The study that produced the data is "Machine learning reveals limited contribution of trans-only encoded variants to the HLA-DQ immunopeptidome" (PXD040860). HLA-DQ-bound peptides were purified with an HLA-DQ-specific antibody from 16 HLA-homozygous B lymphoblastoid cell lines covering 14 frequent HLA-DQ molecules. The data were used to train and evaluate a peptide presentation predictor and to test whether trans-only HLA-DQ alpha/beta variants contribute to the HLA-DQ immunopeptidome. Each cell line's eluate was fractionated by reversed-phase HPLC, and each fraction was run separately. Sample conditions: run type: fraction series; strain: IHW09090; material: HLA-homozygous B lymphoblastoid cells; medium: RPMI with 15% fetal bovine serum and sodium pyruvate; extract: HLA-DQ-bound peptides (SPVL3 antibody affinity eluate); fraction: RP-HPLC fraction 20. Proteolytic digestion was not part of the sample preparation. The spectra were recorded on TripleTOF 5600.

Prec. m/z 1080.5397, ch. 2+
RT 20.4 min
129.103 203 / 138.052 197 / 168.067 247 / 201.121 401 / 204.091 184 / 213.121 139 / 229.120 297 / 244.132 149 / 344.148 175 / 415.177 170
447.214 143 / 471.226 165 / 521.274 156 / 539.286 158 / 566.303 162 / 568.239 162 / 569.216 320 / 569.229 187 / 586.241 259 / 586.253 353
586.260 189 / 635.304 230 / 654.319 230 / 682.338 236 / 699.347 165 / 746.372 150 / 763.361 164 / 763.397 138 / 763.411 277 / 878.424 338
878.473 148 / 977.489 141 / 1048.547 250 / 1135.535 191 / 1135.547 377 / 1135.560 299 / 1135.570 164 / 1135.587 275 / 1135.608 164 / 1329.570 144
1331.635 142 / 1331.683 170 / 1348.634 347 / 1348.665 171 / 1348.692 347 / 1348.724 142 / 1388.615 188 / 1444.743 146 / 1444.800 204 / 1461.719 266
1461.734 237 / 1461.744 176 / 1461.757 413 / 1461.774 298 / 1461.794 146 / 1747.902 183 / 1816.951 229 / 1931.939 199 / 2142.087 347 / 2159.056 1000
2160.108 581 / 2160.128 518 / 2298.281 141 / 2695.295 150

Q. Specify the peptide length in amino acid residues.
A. Its length is 21 residues.

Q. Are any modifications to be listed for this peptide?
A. No, none to report.

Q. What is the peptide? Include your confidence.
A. DIDANGILNVSAVDKSTGKEN
Estimated probability: 99%

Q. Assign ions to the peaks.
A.
* 447.214 = y4
* 635.304 = y6
* 763.397 = y7
* 878.424 = y8
* 977.489 = y9
* 1048.547 = y10
* 1135.560 = y11
* 1348.665 = y13
* 1461.757 = y14
* 1816.951 = y18
* 1931.939 = y19
* 229.120 = b2
* 344.148 = b3
* 415.177 = b4
* 586.241 = b6
* 746.372 = y7-NH3
* 1331.635 = y13-NH3
* 1444.743 = y14-NH3
* 568.239 = b6-H2O
* 569.216 = b6-NH3
* 201.121 = a2